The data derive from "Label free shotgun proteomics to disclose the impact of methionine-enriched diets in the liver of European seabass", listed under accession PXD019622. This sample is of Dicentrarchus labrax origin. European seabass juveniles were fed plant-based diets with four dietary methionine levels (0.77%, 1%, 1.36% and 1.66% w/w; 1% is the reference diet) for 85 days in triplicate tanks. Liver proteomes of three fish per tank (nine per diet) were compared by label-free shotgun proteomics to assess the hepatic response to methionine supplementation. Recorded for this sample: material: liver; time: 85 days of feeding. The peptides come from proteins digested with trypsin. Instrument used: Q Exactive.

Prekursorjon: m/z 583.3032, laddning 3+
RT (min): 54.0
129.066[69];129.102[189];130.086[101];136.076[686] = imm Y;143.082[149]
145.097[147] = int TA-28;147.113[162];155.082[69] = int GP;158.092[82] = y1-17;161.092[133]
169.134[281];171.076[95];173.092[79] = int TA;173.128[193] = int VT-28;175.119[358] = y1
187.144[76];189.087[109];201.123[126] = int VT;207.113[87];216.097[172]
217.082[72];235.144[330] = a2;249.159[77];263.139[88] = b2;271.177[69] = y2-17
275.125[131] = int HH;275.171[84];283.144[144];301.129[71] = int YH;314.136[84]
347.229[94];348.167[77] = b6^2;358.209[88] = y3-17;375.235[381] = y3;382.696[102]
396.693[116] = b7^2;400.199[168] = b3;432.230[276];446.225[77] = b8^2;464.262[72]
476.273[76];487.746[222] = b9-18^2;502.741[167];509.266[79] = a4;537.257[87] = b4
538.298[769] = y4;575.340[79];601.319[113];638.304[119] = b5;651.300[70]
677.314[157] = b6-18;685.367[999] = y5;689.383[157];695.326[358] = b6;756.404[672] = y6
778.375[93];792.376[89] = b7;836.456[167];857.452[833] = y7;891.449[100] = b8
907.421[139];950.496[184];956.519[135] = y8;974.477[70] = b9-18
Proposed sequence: VYHHTGPVTAFYSLR
P(correct): 99%
Other candidates: none in contention
Modified residues: none
Molecular formula: C82H118N22O21
Calculated mass: 1746.8842 Da
Precursor error: +2.0 ppm
Matched intensity: 67%
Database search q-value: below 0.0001
Precursor neutral mass: 1746.888 Da